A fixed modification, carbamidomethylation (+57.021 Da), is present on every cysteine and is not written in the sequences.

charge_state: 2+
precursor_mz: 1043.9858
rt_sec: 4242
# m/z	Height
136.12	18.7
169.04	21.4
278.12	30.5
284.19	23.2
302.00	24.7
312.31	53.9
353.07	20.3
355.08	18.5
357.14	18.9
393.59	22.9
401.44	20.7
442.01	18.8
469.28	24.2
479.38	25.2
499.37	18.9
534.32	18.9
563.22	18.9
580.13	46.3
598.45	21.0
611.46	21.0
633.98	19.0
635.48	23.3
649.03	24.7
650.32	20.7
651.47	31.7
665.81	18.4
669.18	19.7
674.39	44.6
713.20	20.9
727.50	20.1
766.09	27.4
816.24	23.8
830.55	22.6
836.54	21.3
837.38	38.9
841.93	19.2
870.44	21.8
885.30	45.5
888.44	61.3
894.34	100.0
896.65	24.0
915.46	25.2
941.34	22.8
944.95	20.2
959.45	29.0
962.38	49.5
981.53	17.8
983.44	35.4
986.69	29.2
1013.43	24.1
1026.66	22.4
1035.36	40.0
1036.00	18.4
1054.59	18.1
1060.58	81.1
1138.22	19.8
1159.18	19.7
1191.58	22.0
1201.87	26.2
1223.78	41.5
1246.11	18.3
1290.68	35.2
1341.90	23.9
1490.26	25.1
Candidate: DGQPTVAQVMTATLSCDHR, probability 99%
Monoisotopic mass: 2085.9572 Da
Ions assigned:
* 894.34 = y16²⁺
* 1060.58 = y9
* 888.44 = y7
* 312.31 = y2
* 674.39 = y5
* 1035.36 = precursor-H2O²⁺
* 1290.68 = y11
* 651.47 = b7-H2O
* 986.69 = y18²⁺
* 959.45 = y8
* 896.65 = b9
* 284.19 = b3-NH3
* 1191.58 = y10
* 870.44 = y7-H2O
* 598.45 = b6
* 499.37 = b5

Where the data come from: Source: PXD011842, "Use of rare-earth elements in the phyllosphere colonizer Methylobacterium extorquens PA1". The sample analysed here came from Methylorubrum extorquens PA1. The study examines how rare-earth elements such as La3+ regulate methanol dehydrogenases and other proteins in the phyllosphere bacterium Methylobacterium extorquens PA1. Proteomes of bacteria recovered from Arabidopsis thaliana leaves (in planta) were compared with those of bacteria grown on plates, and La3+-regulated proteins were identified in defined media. Sample details: strain: PA1; material: bacterial cells; setting: in planta (Arabidopsis thaliana phyllosphere). Peptides were produced with trypsin as the protease. MS2 spectra: HCD, acquired on Orbitrap Fusion. Fragment tolerance: 0.5 m/z.